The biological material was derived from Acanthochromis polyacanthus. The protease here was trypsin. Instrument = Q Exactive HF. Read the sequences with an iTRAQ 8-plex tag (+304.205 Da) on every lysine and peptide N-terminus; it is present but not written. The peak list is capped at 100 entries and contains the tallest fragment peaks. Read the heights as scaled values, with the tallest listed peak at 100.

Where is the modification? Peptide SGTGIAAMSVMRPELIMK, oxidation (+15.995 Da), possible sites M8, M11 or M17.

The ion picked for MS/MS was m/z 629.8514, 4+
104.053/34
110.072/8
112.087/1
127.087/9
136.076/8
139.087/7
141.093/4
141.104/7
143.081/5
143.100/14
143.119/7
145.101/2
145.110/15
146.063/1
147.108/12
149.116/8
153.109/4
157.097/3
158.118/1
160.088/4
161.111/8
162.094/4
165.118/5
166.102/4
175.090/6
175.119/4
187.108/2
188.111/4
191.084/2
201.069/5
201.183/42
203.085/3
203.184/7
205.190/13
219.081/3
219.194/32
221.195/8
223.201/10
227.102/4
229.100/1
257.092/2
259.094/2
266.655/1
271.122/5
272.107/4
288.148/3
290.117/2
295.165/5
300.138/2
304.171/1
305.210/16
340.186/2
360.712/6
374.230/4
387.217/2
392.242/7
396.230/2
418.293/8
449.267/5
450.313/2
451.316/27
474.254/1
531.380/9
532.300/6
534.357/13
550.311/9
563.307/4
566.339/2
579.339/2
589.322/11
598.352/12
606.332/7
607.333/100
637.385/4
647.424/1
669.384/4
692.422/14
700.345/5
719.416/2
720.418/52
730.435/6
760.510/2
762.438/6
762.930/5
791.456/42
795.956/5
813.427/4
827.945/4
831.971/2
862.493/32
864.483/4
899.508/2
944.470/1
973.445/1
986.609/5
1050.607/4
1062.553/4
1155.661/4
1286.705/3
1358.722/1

Take y2 at 598.352 and y6 at 1050.607: this evidence fits M17 and not M11. The ions y2 at 598.352, y8^2 at 669.384 and y10^2 at 762.438 fit M17 and not M8. The answer is M17, corresponding to SGTGIAAMSVMRPELIM(+15.99)K.

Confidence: confident, 99%
Ions assigned: {"imm M": 104.053, "imm R-NH3": 112.087, "internal AA": 143.081, "internal AM-CO": 175.090, "internal SV": 187.108, "internal MS-CO": 191.084, "internal MS-H2O": 201.069, "internal AM": 203.085, "internal MS": 219.081, "internal PE": 227.102, "internal AMS-H2O": 272.107, "internal MR": 288.148, "internal AMS": 290.117, "cleaved tag": 305.210, "internal PEL": 340.186, "internal VMR": 387.217, "b1": 392.242, "b2": 449.267, "y1": 451.316, "b3-H2O": 532.300, "y2-CH4SO": 534.357, "b3": 550.311, "a4": 579.339, "b4-H2O": 589.322, "y2": 598.352, "b4": 607.333, "y8-CH4SO^2": 637.385, "y8^2": 669.384, "a5": 692.422, "b5": 720.418, "y10-CH4SO^2": 730.435, "y10^2": 762.438, "b6": 791.456, "y11-CH4SO^2": 795.956, "y11^2": 827.945, "b7": 862.493, "y6": 1050.607, "b9-H2O": 1062.553}